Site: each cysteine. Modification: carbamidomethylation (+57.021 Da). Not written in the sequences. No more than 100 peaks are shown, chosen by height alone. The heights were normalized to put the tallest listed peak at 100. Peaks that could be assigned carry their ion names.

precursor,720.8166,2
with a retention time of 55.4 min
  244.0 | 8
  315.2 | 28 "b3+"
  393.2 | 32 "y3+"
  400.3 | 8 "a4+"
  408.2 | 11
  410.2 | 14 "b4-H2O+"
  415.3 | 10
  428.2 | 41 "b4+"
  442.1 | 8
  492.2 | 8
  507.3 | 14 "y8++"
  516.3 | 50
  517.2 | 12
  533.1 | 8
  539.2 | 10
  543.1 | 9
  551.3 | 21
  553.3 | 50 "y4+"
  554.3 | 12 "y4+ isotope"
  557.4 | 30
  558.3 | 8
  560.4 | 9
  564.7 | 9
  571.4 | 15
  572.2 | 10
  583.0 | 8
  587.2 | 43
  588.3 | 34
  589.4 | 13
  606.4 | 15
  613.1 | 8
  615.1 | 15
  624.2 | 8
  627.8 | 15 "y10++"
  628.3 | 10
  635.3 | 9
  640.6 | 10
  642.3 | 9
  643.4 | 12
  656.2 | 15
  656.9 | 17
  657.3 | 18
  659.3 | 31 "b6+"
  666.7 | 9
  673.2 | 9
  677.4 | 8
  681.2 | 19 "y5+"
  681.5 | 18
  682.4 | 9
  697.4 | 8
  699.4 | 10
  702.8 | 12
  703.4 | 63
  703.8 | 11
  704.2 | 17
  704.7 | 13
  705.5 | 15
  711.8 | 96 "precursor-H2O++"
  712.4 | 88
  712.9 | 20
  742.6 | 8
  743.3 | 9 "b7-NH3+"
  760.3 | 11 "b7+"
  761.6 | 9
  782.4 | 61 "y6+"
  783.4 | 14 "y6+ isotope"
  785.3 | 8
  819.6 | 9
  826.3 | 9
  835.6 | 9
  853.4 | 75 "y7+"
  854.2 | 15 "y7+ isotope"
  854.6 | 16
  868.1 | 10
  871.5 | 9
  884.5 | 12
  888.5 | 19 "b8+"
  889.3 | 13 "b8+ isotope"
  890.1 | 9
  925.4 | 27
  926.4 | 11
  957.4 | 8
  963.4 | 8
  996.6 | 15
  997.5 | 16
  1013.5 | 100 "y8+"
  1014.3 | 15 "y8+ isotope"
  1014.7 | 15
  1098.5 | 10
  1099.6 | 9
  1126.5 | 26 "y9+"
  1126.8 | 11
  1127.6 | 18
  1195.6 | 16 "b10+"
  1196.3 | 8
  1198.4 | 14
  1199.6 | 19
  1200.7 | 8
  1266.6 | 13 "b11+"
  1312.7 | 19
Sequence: GEQLCATQCFAR, probability 99%
Monoisotopic mass: 1439.6286 Da | Mass error: -6.9 ppm | Matched intensity: 40% | Bonds covered: 10 of 11 | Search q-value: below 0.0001 | From protein: VDE lipocalin domain-containing protein (AB1Y20_002003, A0AB34J7T9) | Protein positions: 125-136 | Neutral mass: 1439.619 Da

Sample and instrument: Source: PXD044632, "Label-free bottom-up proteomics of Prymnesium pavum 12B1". In terms of species, the sample is from Prymnesium parvum. Conditions of this sample: strain: 12B1; material: lyophilized cell pellet; extract: tryptic peptides (urea/SDS lysate). Proteins were subjected to digestion with trypsin. The instrument in this experiment was Orbitrap Fusion; ions were fragmented by CID. Fragment tolerance: 0.5 m/z.